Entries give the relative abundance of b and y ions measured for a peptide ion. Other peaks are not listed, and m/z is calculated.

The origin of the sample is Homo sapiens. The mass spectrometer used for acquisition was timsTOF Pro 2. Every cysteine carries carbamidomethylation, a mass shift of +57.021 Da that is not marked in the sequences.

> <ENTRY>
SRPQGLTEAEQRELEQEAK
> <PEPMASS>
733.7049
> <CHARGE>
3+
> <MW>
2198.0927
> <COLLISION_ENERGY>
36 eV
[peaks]
1069.527;206 <b10>
1027.001;1000 <b18++>
991.482;627 <b17++>
978.487;508 <y17++>
926.961;968 <b16++>
869.448;79 <b8>
865.931;317 <y15++>
862.932;587 <b15++>
846.420;468 <y7>
798.410;349 <b14++>
780.879;746 <y13++>
741.868;159 <b13++>
717.378;286 <y6>
665.833;722 <y11++>
639.357;71 <b6>
604.294;254 <y5>
565.794;516 <y9++>
526.273;175 <b5>

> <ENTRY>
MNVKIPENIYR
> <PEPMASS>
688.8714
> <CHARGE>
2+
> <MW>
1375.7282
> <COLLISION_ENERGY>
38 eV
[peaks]
1245.695;79 <y10>
1202.624;145 <b10>
1131.652;79 <y9>
1032.584;189 <y8>
904.489;166 <y7>
791.405;1000 <y6>
694.352;121 <y5>
683.391;102 <b6>
586.338;330 <b5>
565.309;106 <y4>
473.254;174 <b4>
345.159;160 <b3>
338.182;189 <y2>
246.091;274 <b2>

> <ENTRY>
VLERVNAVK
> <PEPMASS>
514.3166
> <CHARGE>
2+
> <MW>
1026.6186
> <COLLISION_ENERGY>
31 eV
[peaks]
928.557;493 <y8>
881.520;912 <b8>
815.473;353 <y7>
782.452;1000 <b7>
711.415;375 <b6>
686.431;140 <y6>
597.372;368 <b5>
498.303;353 <b4>
431.261;404 <y4>

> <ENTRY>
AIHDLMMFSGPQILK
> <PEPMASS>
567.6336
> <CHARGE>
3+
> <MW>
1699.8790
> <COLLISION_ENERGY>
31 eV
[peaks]
1103.501;325 <b10>
1046.480;500 <b9>
1020.555;550 <y9>
959.448;663 <b8>
889.514;775 <y8>
812.379;675 <b7>
742.446;438 <y7>
681.339;488 <b6>
655.414;238 <y6>
598.392;675 <y5>
550.298;938 <b5>
373.281;1000 <y3>

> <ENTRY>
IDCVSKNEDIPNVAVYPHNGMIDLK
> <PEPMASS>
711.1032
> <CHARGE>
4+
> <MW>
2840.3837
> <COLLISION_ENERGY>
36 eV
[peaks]
1357.693;333 <y12>
1286.656;461 <y11>
1187.588;658 <y10>
1174.541;744 <b10>
1061.457;453 <b9>
1026.496;769 <b18++>
1024.524;530 <y9>
946.430;923 <b8>
927.472;205 <y8>
834.432;675 <y15++>
790.413;453 <y7>
785.906;957 <y14++>
742.856;957 <b13++>
728.884;880 <y13++>
703.344;915 <b6>
679.350;615 <y12++>
676.370;453 <y6>
643.832;889 <y11++>
619.348;624 <y5>
594.298;1000 <y10++>
531.232;769 <b9++>
512.766;539 <y9++>
488.308;658 <y4>
488.217;615 <b4>
464.239;573 <y8++>
389.149;393 <b3>
260.197;658 <y2>

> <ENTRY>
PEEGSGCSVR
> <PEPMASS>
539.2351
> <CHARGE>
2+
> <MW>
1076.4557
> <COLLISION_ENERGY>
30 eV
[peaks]
980.410;1000 <y9>
851.368;590 <y8>
722.325;753 <y7>
665.304;318 <y6>
578.271;92 <y5>
521.250;414 <y4>
413.167;125 <b4>
361.219;268 <y3>
356.145;159 <b3>
274.187;385 <y2>
227.103;226 <b2>

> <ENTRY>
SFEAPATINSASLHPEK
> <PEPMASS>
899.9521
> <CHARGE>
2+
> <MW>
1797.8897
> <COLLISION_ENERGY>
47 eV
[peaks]
1435.754;249 <y14>
1426.696;183 <b14>
1364.717;663 <y13>
1267.664;905 <y12>
1196.627;355 <y11>
1176.553;254 <b12>
1095.579;278 <y10>
1089.521;663 <b11>
1018.484;355 <b10>
982.495;296 <y9>
931.452;320 <b9>
868.452;231 <y8>
817.409;710 <b8>
781.420;592 <y7>
710.383;337 <y6>
704.325;290 <b7>
623.351;391 <y5>
603.277;136 <b6>
532.240;420 <b5>
510.267;331 <y4>
435.187;568 <b4>
373.208;840 <y3>
364.150;1000 <b3>
235.108;775 <b2>

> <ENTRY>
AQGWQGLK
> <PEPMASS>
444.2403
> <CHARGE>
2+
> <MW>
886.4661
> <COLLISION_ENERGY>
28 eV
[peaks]
816.436;186 <y7>
688.378;1000 <y6>
631.356;230 <y5>
571.262;241 <b5>
445.277;197 <y4>
317.218;217 <y3>
260.197;241 <y2>

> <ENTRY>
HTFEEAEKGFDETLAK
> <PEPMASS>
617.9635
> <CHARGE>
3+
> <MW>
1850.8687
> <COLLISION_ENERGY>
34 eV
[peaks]
1420.602;286 <b12>
1008.536;421 <y9>
972.442;391 <b8>
880.441;654 <y8>
857.912;586 <y15++>
853.389;534 <b15++>
844.347;406 <b7>
823.420;376 <y7>
715.305;549 <b6>
676.351;75 <y6>
669.333;669 <y12++>
646.283;1000 <b11++>
644.267;233 <b5>
588.770;384 <b10++>
569.293;444 <y10++>
561.324;526 <y5>
515.225;143 <b4>
504.772;714 <y9++>
432.282;481 <y4>
386.182;90 <b3>

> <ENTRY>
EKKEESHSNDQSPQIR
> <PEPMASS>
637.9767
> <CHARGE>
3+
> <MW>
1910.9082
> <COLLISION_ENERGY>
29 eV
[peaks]
1399.608;292 <b12>
1184.518;318 <b10>
1044.507;108 <y9>
957.475;297 <y8>
868.416;210 <b7>
843.432;313 <y7>
827.893;1000 <y14++>
812.864;395 <b14++>
728.405;472 <y6>
700.308;487 <b12++>
634.803;369 <y11++>
600.346;51 <y5>
522.757;605 <y9++>
513.314;287 <y4>
434.712;431 <b7++>

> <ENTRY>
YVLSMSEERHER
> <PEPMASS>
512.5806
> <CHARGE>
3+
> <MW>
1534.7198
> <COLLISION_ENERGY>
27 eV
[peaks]
686.836;200 <y11++>
637.301;1000 <y10++>
616.790;26 <b10++>
597.322;278 <y4>
580.759;623 <y9++>
537.243;257 <y8++>
471.723;200 <y7++>
441.220;156 <y3>
376.223;269 <b3>
363.686;28 <y5++>
263.139;309 <b2>

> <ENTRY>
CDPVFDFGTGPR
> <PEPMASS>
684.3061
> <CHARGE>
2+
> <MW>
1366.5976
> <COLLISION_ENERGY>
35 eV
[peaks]
1092.547;424 <y10>
995.495;182 <y9>
896.426;727 <y8>
749.358;894 <y7>
634.331;462 <y6>
472.186;485 <b4>
276.065;1000 <b2>

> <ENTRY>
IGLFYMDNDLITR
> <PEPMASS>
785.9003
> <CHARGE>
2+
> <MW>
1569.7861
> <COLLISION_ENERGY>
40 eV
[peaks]
1457.709;301 <y12>
1295.634;181 <b11>
1287.604;611 <y10>
1182.550;208 <b10>
1140.535;757 <y9>
1069.466;186 <b9>
977.472;1000 <y8>
846.432;465 <y7>
840.396;221 <b7>
731.405;425 <y6>
725.369;40 <b6>
617.362;389 <y5>
594.329;327 <b5>
502.335;261 <y4>
431.265;354 <b4>
389.251;478 <y3>
284.197;394 <b3>
276.167;491 <y2>